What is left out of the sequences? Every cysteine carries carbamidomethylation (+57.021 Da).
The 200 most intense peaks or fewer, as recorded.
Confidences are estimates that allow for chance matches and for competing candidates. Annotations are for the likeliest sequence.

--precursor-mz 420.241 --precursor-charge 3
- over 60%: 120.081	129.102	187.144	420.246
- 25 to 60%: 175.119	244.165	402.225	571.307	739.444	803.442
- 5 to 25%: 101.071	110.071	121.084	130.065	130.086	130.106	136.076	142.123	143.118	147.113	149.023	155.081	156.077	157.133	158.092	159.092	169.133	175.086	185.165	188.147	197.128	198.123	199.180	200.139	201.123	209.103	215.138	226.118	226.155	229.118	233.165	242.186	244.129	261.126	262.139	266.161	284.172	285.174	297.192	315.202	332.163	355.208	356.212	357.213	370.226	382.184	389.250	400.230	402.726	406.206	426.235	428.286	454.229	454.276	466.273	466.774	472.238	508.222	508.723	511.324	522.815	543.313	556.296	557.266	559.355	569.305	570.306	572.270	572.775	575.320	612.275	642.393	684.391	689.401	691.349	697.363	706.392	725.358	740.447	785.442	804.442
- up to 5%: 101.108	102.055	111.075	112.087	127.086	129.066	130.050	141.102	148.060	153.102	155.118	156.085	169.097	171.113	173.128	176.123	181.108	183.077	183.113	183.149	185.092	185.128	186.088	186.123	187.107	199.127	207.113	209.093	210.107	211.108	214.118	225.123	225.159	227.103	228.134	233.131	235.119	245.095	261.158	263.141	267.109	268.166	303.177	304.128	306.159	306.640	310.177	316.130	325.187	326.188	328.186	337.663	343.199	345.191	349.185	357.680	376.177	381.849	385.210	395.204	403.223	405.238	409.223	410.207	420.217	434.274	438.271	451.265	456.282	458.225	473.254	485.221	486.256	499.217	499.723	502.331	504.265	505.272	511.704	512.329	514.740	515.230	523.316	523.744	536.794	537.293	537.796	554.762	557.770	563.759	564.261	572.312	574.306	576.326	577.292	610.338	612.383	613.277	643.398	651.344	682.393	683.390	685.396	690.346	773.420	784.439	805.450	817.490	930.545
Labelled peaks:
mz,ion
129.102,y1-H2O
244.165,y2
571.307,b5
147.113,y1
130.086,y1-NH3
575.320,y5
511.324,y5-CH4SO
472.238,b4
684.391,b6
226.118,b2-H2O
315.202,y3
428.286,y4
357.213,b3
454.229,b4-H2O
226.155,y2-H2O
297.192,y3-H2O
244.129,b2
543.313,a5
572.312,b5 iso1
576.326,y5 iso1
227.103,b2-NH3
512.329,y5-CH4SO iso1
101.108,a1
685.396,b6 iso1
Possible sequences: {"KDLDVIM[Oxidation]IAPK": 0.99}
Mods: oxidation on M7 | Elemental formula: C56H99N13O17S | Bonds covered: 9 of 10 | Precursor neutral mass: 1257.701 Da | Residues whose order the peaks leave open: K1-D2

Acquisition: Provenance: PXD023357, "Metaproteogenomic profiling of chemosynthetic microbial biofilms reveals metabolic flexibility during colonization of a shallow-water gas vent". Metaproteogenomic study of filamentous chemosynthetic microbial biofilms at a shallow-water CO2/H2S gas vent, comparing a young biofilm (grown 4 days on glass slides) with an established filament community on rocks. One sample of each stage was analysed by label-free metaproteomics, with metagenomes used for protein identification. The sample: organism: microbial mat metagenome (Epsilon- and Gammaproteobacteria); material: filamentous microbial biofilm; setting: shallow-water marine gas vent, about 3 m depth; extract: total protein, Laemmli buffer and urea, in-gel trypsin digest; method: label-free nanoLC-MS/MS, C18, Q Exactive HF, data-dependent acquisition. Enzymatic digestion was performed using trypsin.